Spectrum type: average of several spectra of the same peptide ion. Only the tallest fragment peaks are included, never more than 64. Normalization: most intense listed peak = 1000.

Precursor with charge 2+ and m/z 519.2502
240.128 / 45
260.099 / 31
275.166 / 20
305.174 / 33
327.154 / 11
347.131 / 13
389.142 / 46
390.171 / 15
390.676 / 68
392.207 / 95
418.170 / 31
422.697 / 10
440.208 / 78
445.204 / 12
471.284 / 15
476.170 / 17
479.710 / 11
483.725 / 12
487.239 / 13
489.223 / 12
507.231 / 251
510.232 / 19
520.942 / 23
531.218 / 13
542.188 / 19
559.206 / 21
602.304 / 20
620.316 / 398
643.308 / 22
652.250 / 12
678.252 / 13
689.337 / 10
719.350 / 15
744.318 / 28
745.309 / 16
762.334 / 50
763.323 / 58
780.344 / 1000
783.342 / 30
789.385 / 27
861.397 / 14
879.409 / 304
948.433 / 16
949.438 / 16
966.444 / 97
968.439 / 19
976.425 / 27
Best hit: ASVC[+57.0215]LDSTGK, 0.99
PTMs: carbamidomethylation on C4; Monoisotopic mass: 1036.4859 Da; Intensity explained: 88%; Bonds covered: 7 of 9; Stretches of unproven order: T8-K10
Identified fragments:
- y_7, 780.34
- y_6, 620.32
- y_8, 879.41
- y_5, 507.23
- y_9, 966.44
- y_4, 392.21
- y_8++, 440.21
- y_7++, 390.68
- y_7-NH3, 763.32
- y_7-H2O, 762.33
- internal-C[+57.0215]LD, 389.14
- b_3-H2O, 240.13
- y_3, 305.17
- internal-VC[+57.0215], 260.10
- b_4, 418.17
- y_6-H2O, 602.30
- precursor-H2O++, 510.23
- internal-C[+57.0215]LDS, 476.17
- y_9-H2O 13C, 949.44
- y_9-H2O, 948.43
- a_4, 390.17
- y_8-H2O, 861.40
- internal-SVC[+57.0215], 347.13
- y_9++, 483.73
- y_5-H2O, 489.22

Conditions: organism=Zea mays. Fragmentation mode: CID.